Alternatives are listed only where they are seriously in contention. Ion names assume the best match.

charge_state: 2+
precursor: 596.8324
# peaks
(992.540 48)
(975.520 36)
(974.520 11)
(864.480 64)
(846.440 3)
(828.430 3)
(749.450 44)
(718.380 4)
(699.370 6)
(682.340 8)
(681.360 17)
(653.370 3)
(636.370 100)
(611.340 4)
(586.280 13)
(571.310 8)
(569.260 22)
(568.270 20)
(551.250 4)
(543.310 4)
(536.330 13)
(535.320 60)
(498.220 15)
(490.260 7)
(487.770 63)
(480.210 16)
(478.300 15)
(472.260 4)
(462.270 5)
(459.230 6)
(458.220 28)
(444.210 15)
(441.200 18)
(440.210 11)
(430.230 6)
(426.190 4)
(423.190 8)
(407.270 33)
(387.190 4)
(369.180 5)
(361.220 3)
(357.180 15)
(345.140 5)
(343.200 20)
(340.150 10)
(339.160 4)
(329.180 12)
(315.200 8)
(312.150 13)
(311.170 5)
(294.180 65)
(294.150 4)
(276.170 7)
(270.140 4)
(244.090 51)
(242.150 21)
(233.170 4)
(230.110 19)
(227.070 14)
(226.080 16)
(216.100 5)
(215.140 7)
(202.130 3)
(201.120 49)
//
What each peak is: y6 at 636.370, y2 at 294.180, y8 at 864.480, y9-H2O(2+) at 487.770, y5 at 535.320, internal-QD at 244.090, b2 at 201.120, y9 at 992.540, y7 at 749.450, y9-NH3 at 975.520, y3 at 407.270, internal-QDIT at 458.220, internal-IQ at 242.150, y4 at 478.300, b4 at 444.210, b3-NH3 at 312.150, b3 at 329.180, y9-H2O at 974.520, y2-H2O at 276.170, internal-IT at 215.140, b3-H2O at 311.170, b4-H2O at 426.190
Top hit: SIQDITGALFK - near certain
Modifications: none | Formula: C54H89N13O17 | Monoisotopic mass: 1191.6499 Da | Error: +0.3 ppm | Backbone bonds with an ion: 8 of 10 | Protein match: Cytochrome P450 1A2 (Cyp1a2, P04799) | Position in protein: 278-288 | Observed mass: 1191.650 Da | Residues whose order the peaks leave open: S1-I2, F10-K11

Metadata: The sample was sourced from Rattus norvegicus. The digest was prepared with trypsin. What were the spectra measured on? Q Exactive HF-X.